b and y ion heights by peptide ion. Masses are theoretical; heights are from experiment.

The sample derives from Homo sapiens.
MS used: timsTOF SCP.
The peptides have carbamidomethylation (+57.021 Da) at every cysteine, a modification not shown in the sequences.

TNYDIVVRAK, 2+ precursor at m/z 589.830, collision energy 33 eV
374.251 500 y3
379.161 560 b3
473.319 318 y4
494.188 845 b4
572.388 999 y5
607.272 324 b5
685.472 642 y6
706.341 439 b6
800.499 478 y7
961.510 494 b8
963.562 373 y8
1032.547 291 b9

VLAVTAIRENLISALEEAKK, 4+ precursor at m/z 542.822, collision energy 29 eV
346.245 583 y3
475.287 509 y4
534.314 592 b10^2
604.330 796 y5
717.414 721 y6
788.451 999 y7
875.483 574 y8
893.507 555 y16^2
943.041 916 y17^2
1101.651 555 y10

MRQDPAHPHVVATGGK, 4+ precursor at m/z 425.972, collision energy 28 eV
314.647 615 b5^2
362.203 450 y4
384.722 754 y8^2
416.207 190 b3
433.241 500 y5
433.248 185 y9^2
531.234 524 b4
532.309 440 y6
535.751 814 b9^2
585.285 684 b10^2
631.377 425 y7
699.324 999 b6
836.383 589 b7

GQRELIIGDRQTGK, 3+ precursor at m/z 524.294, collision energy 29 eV
204.134 83 y2
292.661 183 b5^2
295.174 35 y5^2
305.182 135 y3
342.188 210 b3
349.203 161 b6^2
381.199 160 y7^2
405.745 114 b7^2
433.241 87 y4
437.741 287 y8^2
471.231 227 b4
494.283 141 y9^2
550.825 179 y10^2
569.820 133 b10^2
584.315 999 b5
589.342 138 y5
615.346 145 y11^2
633.849 123 b11^2
684.373 153 b12^2
693.397 106 y12^2
697.399 781 b6
704.369 248 y6
712.884 279 b13^2
761.390 574 y7
810.483 85 b7
867.505 69 b8
874.474 321 y8
982.532 123 b9
987.558 87 y9
1367.739 12 b12

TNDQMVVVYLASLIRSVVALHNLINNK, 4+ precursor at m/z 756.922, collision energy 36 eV
331.125 915 b3
459.183 589 b4
590.224 852 b5
689.292 768 b6
715.410 463 y6
896.034 999 y16^2
931.552 715 y17^2
1069.626 988 y19^2
1119.160 704 y20^2

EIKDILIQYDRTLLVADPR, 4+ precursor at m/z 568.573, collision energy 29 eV
272.172 567 y2
387.199 343 y3
458.236 515 y4
477.287 67 b8^2
486.256 544 b4
557.304 544 y5
599.340 619 b5
659.859 999 y11^2
670.388 567 y6
712.424 716 b6
723.889 999 y12^2
825.508 641 b7
836.973 820 y14^2
857.991 641 b14^2

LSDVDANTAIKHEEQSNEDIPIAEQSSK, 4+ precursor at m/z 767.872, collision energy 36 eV
415.219 532 b4
430.230 839 y8^2
486.772 602 y9^2
578.278 532 y5
649.315 999 y6
762.370 378 b14^2
762.399 474 y7
859.452 960 y8
1048.972 730 b19^2

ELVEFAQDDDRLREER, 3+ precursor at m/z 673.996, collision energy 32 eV
304.162 223 y2
342.202 210 b3
429.749 712 y6^2
471.245 116 b4
487.262 270 y7^2
544.776 617 y8^2
602.289 101 y9^2
666.319 97 y10^2
689.350 171 b6
701.837 270 y11^2
775.371 270 y12^2
817.409 37 b7
839.893 999 y13^2
858.913 232 b14^2
889.427 320 y14^2
923.434 221 b15^2
932.436 204 b8
945.969 296 y15^2
973.517 148 y7

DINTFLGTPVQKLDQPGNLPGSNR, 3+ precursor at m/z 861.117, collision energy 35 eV
530.268 389 y5
657.856 999 b12^2
860.460 490 y16^2
862.430 369 b8
910.984 537 y17^2
911.469 422 y9
939.495 691 y18^2
996.037 718 y19^2
1039.528 409 y10
1120.095 570 y21^2

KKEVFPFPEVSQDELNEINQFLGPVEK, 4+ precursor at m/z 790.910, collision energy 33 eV
276.155 573 y2
485.308 217 b4
529.298 713 y5
632.377 410 b5
637.343 983 y11^2
642.382 387 y6
789.451 380 y7
830.914 999 b14^2
944.478 829 b16^2
1031.552 449 y9